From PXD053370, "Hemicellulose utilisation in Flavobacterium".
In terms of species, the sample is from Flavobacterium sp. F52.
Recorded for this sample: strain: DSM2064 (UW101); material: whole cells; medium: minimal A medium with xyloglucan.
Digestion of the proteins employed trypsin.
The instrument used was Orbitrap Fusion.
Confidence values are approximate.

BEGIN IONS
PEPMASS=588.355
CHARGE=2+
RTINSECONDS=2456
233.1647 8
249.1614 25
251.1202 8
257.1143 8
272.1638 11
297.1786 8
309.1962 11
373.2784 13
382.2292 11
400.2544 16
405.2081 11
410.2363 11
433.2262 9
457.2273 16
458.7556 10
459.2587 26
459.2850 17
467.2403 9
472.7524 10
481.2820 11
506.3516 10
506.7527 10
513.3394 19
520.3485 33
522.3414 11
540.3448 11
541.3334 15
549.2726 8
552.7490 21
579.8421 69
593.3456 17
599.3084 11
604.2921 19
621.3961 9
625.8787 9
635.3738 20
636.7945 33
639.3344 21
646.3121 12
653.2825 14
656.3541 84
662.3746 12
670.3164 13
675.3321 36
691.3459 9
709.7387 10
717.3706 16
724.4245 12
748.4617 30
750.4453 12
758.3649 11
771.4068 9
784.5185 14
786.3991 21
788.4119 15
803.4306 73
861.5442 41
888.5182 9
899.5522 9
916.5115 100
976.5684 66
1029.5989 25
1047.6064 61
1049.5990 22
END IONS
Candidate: KADLIDFLIK (0.99)
Modified residues: none; Chemical formula: C56H94N12O15; Explained intensity: 55%
Fragment ions: y3 at 373.2784 | y4 at 520.3485 | y5 at 635.3738 | y6 at 748.4617 | y7 at 861.5442 | y8 at 976.5684 | y9 at 1047.6064 | b5 at 541.3334 | b6 at 656.3541 | b7 at 803.4306 | b8 at 916.5115 | b8++ at 458.7556 | b9 at 1029.5989 | b4-H2O at 410.2363 | b6-NH3 at 639.3344 | b7-NH3 at 786.3991 | a5 at 513.3394 | a8 at 888.5182 | parent-NH3++ at 579.8421 | int DLID at 457.2273